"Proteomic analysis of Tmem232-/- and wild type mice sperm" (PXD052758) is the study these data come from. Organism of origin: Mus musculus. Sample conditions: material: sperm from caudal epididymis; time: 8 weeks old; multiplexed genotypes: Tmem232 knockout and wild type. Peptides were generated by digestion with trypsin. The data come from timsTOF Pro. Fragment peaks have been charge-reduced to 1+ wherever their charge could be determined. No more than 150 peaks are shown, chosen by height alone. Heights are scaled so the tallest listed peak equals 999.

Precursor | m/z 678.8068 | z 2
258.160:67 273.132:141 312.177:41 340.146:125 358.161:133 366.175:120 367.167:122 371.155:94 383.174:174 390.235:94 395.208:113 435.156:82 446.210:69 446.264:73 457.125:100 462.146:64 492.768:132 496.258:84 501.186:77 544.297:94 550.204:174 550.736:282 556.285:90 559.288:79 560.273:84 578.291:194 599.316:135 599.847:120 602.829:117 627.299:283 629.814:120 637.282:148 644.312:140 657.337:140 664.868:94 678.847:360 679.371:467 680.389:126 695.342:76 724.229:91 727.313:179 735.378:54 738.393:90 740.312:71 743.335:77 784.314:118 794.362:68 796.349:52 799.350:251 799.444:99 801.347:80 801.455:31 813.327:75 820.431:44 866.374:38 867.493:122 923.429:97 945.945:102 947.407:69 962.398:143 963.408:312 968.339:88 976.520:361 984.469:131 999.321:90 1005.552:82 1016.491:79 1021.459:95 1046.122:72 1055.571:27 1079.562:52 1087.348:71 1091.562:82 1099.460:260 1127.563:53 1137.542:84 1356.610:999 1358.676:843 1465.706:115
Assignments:
312.177: y2
395.208: b4
627.299: y4
799.350: y6
962.398: y7
1099.460: y8
1356.610: prec
Candidate: SAVHYGDWEHR
Probability: 90%
Other candidates: none found
Modified residues: none
Monoisotopic mass: 1355.6007 Da
Matched intensity: 19%
Bond coverage: 5 of 10
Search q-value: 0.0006
Source protein: Neutral alpha-glucosidase C (Ganc, Q8BVW0)
Position in protein: 512-522
Organism: Mus musculus
Measured neutral mass: 1355.599 Da
Order not fixed by the main ion series: S1-V3, G6-D7, W8-E9, H10-R11